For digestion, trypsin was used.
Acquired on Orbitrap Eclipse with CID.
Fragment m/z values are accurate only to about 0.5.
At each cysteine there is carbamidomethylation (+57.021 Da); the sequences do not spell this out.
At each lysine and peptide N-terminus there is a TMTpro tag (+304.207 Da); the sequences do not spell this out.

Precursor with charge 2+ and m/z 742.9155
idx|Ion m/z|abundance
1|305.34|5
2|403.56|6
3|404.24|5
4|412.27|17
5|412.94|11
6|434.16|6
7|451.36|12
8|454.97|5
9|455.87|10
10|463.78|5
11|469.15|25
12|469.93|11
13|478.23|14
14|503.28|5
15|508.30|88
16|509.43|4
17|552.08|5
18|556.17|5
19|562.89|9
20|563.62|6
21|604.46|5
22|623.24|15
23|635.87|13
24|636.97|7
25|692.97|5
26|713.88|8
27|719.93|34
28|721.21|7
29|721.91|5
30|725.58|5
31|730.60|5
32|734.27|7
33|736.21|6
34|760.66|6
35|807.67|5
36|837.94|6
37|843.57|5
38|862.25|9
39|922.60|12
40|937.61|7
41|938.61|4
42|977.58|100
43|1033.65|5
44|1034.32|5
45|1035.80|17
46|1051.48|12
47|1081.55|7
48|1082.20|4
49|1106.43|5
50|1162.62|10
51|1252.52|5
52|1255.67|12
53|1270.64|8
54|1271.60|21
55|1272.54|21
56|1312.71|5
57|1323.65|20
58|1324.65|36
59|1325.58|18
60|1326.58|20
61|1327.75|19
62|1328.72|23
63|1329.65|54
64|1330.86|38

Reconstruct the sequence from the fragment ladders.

At charge 2+, a precursor m/z of 742.9155 gives a neutral mass of 1483.816 Da.

y series, reading in from the C-terminus, initial value water plus a proton (19.018):
y1 451.36: +432.34 = K(+304.21)
y2 508.30: +56.94 = G
y3 623.24: +114.94 = D
y5 922.60: +299.36 = a gap (could be L/I + W, in either order)
y6 1051.48: +128.88 = E
How far from the last y ion to MH+? 433.34 = possibly E, after taking off the terminal +304.21

b ions read from the N-terminal end; the starting point is a proton (1.007):
b1 434.16: +433.15 = possibly E, after taking off the terminal +304.21
b ion 862.25: +428.09 = residues left unassigned
b ion 977.58: +115.33 = D
Gap between the last b ion and the whole peptide (MH+, less water): 489.23 = a gap (could be G + K(+304.21), in either order)

Reading, N- to C-terminus: {433.15}E{299.36}DGK (unresolved stretches are given as masses).

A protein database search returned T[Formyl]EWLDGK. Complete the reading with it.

[TMTpro]-T[Formyl] weighs 433.250, for the gap of 433.15.
WL weighs 299.163, for the gap of 299.36.
Its calculated mass is 1483.817 Da, and the precursor gives 1483.816.

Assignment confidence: probable, 90%
Peak assignments:
- b1, 434.16
- y1, 451.36
- y2, 508.30
- y2 isotope, 509.43
- y3, 623.24
- b4, 862.25
- y5, 922.60
- b5, 977.58
- y6-H2O, 1033.65
- y6, 1051.48